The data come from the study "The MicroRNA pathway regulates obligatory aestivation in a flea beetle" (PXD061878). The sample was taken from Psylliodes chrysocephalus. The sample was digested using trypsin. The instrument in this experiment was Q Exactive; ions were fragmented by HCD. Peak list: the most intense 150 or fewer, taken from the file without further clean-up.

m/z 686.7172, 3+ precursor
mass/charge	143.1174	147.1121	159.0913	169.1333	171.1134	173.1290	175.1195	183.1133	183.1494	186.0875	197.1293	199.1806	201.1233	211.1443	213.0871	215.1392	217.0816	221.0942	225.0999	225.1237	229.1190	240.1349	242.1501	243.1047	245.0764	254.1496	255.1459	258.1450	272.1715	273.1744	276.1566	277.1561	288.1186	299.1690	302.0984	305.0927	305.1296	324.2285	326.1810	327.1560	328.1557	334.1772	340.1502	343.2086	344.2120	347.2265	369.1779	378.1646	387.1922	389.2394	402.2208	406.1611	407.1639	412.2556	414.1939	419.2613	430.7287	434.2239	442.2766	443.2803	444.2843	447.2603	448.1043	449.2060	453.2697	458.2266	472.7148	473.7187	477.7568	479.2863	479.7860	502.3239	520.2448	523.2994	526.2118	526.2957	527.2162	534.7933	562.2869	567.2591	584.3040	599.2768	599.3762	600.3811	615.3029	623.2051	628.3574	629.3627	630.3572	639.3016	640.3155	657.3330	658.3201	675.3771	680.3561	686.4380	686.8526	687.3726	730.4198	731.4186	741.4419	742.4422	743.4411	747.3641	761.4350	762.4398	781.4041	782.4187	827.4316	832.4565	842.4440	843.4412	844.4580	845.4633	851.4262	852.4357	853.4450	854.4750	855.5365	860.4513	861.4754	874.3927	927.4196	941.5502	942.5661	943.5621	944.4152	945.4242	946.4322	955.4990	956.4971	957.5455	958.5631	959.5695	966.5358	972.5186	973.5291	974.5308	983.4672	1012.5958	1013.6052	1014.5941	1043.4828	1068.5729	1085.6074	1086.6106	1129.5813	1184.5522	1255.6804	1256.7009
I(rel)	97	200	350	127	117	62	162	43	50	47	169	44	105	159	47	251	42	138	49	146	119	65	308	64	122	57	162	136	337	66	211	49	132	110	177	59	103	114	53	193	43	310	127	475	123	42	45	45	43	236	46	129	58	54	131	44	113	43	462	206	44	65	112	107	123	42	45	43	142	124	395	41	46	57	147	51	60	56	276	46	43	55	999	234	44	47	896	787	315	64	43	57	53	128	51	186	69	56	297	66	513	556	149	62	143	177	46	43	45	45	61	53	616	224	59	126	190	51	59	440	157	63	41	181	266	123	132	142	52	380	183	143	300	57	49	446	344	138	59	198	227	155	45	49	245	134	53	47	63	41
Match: LGYLDIQGLLQNMPLLEK
Match confidence: secure, 99%
Other candidates: none
Mods: none | Calculated mass: 2057.1231 Da | Explained intensity: 38% | Cleavages seen: 16 of 17 | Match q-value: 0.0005 | Organism: Psylliodes chrysocephalus | Residues the ladder does not order: L1-G2
Marked peaks: 143.1174 is a2 | 147.1121 is y1 | 171.1134 is b2 | 258.1450 is y2-H2O | 276.1566 is y2 | 299.1690 is internal IQG | 324.2285 is internal PLL | 334.1772 is b3 | 389.2394 is y3 | 412.2556 is internal IQGL | 447.2603 is b4 | 449.2060 is internal GYLD | 453.2697 is internal PLLE | 477.7568 is y8-H2O++ | 502.3239 is y4 | 534.7933 is y9-NH3++ | 562.2869 is b5 | 599.3762 is y5 | 600.3811 is y5 13C | 628.3574 is y11++ | 675.3771 is b6 | 730.4198 is y6 | 731.4186 is y6 13C | 827.4316 is y7-NH3 | 832.4565 is a8 | 842.4440 is b8-H2O | 843.4412 is b8-H2O 13C | 844.4580 is y7 | 845.4633 is y7 13C | 854.4750 is y15-NH3++ | 860.4513 is b8 | 955.4990 is y8-NH3 | 956.4971 is y8-NH3 13C | 972.5186 is y8 | 973.5291 is y8 13C | 974.5308 is y8 13C2 | 1068.5729 is y9-NH3 | 1085.6074 is y9 | 1086.6106 is y9 13C
Looks chimeric with: ELDEGISEAVASLIWVAPR [z=3] - 175.1195 is y1 | 272.1715 is y2 | 343.2086 is y3 | 442.2766 is y4 | 741.4419 is y6 | 944.4152 is b9 | 1012.5958 is y9 | 1043.4828 is b10